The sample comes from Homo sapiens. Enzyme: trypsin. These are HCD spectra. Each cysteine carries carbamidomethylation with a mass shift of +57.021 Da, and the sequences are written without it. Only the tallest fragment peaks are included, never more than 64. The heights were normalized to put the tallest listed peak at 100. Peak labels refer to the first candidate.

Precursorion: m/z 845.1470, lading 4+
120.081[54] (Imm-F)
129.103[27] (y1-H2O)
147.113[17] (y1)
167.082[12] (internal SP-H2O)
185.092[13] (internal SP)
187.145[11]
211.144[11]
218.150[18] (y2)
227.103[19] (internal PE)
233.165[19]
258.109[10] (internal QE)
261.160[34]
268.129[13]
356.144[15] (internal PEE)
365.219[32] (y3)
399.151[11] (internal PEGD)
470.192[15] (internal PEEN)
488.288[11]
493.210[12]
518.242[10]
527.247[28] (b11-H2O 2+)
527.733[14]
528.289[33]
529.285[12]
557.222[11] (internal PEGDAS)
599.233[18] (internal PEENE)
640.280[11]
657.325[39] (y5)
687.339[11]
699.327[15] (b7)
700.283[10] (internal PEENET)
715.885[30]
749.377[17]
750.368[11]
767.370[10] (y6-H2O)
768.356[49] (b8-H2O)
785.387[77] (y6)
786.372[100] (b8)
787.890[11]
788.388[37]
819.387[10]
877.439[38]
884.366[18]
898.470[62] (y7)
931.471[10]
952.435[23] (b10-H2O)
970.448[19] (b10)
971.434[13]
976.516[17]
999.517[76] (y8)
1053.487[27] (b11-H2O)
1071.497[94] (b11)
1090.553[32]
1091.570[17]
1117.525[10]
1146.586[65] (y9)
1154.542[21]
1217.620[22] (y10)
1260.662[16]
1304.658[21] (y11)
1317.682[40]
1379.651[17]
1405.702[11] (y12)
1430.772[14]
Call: KTPEGDASPSTPEENETTTTSAFTIQEYFAK - confident
Modified residues: none | Elemental formula: C146H221N35O57 | Monoisotopic mass: 3376.5471 Da | Precursor mass error: +3.5 ppm | Source protein: PIN2/TERF1-interacting telomerase inhibitor 1 (PINX1, Q96BK5) | Protein positions: 154-184 | Taxon: Homo sapiens | Observed mass: 3376.559 Da